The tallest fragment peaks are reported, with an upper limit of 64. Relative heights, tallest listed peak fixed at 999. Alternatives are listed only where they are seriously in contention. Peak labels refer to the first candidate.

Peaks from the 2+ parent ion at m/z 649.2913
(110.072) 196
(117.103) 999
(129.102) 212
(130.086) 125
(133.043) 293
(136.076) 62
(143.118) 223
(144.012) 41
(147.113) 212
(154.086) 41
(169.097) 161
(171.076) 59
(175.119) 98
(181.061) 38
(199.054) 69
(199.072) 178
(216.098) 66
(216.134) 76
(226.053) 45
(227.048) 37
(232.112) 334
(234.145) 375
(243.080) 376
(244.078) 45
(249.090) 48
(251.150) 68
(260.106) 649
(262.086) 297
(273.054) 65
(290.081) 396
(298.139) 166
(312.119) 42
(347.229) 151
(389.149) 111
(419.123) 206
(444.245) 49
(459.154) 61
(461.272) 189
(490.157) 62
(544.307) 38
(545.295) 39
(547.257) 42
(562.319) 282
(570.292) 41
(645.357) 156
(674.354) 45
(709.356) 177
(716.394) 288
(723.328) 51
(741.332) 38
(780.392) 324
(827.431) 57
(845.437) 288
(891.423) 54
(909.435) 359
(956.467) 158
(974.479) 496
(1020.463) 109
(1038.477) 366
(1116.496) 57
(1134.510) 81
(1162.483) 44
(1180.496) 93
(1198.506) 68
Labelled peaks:
mz,ion
147.113,y1 +K
234.145,y2 +S
347.229,y3 +L
461.272,y4 +N
562.319,y5 +T
709.356,y6 +M[Oxidation]
780.392,y7 +A
909.435,y8 +E
1038.477,y9 +E
1198.506,y10 +C[Carbamidomethyl]
260.106,b2 +VC[Carbamidomethyl]
389.149,b3 +E
129.102,y1-H2O
130.086,y1-NH3
216.134,y2-H2O
444.245,y4-NH3
544.307,y5-H2O
545.295,y5-NH3
645.357,y6-CH4SO
716.394,y7-CH4SO
845.437,y8-CH4SO
891.423,y8-H2O
974.479,y9-CH4SO
1020.463,y9-H2O
1134.510,y10-CH4SO
1180.496,y10-H2O
232.112,a2
419.123,int C[Carbamidomethyl]EE
490.157,int C[Carbamidomethyl]EEA
133.043,imm(C(cam))
Rank 1: VC[Carbamidomethyl]EEAM[Oxidation]TNLSK
Certainty: 99%
Formula: C51H88N14O21S2 | Precursor mass error: -0.7 ppm | Bond coverage: 10 of 10 | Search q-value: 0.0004 | Observed mass: 1296.568 Da

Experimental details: Species in the dataset: Spodoptera frugiperda and Trichoplusia ni. Proteolysis: trypsin. Note that fragments of known charge are reported as if singly charged.